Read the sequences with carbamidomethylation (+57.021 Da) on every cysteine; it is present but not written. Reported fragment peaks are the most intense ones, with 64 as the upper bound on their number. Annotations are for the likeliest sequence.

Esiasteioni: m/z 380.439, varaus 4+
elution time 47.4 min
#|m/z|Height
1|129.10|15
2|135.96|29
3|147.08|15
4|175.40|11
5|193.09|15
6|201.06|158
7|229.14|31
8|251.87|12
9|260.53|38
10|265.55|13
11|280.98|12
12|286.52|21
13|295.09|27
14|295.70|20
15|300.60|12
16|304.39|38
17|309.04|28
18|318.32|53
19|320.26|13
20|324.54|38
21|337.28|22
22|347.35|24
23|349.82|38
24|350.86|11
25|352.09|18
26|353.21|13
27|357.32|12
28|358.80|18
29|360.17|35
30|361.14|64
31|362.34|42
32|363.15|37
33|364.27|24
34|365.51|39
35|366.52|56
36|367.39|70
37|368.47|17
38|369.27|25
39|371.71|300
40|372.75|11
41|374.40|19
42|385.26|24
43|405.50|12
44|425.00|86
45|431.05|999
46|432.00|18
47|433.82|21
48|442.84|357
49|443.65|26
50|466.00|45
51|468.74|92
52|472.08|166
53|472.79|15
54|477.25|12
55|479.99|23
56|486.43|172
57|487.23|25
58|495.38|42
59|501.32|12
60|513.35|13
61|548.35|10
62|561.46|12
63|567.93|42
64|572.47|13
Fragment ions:
mz,ion
135.96,immonium Y
201.06,a2
385.26,b3
431.05,y10^3
442.84,y7^2
468.74,y11^3
486.43,y8^2
567.93,y9^2
Putative IDs:
1. DLRYSGEHEWVK (confidence 99%)
Molecular formula: C68H99N19O21; Monoisotopic mass: 1517.7263 Da; Protein match: Glycine cleavage system H protein (gcvH, O32174); Species: Bacillus subtilis

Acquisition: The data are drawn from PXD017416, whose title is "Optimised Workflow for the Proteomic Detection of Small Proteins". Taxon: Bacillus subtilis subsp. subtilis str. 168. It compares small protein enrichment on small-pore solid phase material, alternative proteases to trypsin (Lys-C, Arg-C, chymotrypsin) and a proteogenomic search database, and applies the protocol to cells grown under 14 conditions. The sample: strain: 168 trp+; material: cells; extract: Lys-C digest; method: LTQ Orbitrap Elite, CID. Digested with trypsin. Ion dissociation was performed by CID. Fragment m/z values are accurate only to about 0.5.